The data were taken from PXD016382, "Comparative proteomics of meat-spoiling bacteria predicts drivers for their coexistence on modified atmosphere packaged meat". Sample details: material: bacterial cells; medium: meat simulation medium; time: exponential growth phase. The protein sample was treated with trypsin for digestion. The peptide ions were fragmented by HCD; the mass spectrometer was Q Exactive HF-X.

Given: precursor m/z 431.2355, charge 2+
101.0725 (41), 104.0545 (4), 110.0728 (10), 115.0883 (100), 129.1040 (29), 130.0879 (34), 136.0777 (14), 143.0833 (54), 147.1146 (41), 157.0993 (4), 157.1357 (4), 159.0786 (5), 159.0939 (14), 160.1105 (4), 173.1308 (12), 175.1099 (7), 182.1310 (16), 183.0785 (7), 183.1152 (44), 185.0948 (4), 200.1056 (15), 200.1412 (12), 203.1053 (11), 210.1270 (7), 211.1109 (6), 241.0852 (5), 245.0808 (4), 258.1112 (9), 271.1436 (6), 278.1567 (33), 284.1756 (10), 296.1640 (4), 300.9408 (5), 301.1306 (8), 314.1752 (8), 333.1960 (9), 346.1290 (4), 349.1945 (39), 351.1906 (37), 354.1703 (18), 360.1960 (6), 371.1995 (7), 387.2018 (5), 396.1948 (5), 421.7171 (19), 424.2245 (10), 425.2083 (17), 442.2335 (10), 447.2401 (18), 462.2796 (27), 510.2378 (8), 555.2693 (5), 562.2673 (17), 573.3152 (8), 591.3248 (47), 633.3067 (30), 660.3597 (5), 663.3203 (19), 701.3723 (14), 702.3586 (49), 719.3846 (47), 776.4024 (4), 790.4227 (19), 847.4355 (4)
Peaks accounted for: 147.11 (y1+), 278.16 (y2+), 349.19 (y3+), 462.28 (y4+), 591.32 (y5+), 296.16 (y5++), 719.38 (y6+), 360.20 (y6++), 790.42 (y7+), 143.08 (b2+), 271.14 (b3+), 129.10 (y1-H2O+), 130.09 (y1-NH3+), 573.32 (y5-H2O+), 701.37 (y6-H2O+), 702.36 (y6-NH3+), 351.19 (y6-H2O++), 387.20 (y7-NH3++), 115.09 (a2+), 200.11 (AQ internal), 258.11 (QE internal), 314.18 (ELA internal), 371.20 (QEL internal), 442.23 (AQEL internal), 101.07 (Imm-Q), 104.05 (Imm-M)
Likeliest peptide: AAQELAMK - 0.99
Modified residues: none
Molecular formula: C36H64N10O12S
Share of listed intensity explained: 63%
Bond coverage: 7 of 7
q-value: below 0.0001
Apparently also in the isolation window: TTEDAITDYHK, 3+, precursor 431.88. Ions: 203.11 (b2+), 284.18 (y2+), 447.24 (y3+), 562.27 (y4+), 663.32 (y5+), 776.40 (y6+), 847.44 (y7+)